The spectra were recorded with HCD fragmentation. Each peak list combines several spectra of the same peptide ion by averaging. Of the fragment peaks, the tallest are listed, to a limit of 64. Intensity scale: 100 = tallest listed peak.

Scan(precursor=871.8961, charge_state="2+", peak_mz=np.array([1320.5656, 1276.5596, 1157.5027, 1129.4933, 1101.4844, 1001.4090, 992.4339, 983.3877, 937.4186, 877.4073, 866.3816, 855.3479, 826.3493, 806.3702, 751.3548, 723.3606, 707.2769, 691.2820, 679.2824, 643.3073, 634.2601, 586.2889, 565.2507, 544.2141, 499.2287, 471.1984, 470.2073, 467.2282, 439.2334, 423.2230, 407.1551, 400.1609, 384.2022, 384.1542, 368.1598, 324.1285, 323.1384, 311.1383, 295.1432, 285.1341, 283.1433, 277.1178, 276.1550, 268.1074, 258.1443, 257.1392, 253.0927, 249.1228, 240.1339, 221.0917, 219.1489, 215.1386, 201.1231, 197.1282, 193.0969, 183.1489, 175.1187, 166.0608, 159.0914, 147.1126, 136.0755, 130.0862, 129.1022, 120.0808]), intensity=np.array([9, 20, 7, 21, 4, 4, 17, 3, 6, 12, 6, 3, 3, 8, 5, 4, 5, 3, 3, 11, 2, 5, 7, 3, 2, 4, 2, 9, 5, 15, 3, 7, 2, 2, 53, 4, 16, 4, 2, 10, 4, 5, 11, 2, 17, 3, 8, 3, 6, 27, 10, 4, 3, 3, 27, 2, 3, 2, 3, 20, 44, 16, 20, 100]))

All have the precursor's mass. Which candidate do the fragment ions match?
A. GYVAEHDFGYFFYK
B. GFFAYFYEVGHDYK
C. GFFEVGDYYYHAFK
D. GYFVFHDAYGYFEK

Option D.

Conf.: confident, 99%
Matched peaks:
120.08	immonium F
368.16	b3
136.08	immonium Y
221.09	b2
193.10	a2
1129.49	y9
129.10	y1-18
147.11	y1
1276.56	y10
258.14	y2-18
992.43	y8
130.09	y1-17
423.22	y3
877.41	y7
276.16	y2
643.31	y5
285.13	int(FH)
467.23	b4
1320.57	b11
253.09	int(HD)
806.37	y6
400.16	int(FHD)
565.25	y9^2
1157.50	b10
937.42	b8
866.38	b7
586.29	y4
439.23	a4
277.12	int(FE)
751.35	b6
311.14	int(YF)
471.20	int(FHDA)
283.14	int(YF-28)
324.13	int(HDA)
723.36	a6
257.14	int(FH-28)
249.12	int(FE-28)
407.16	int(DAYG)
499.23	int(VFHD)
384.15	int(YGY)
384.20	int(VFH)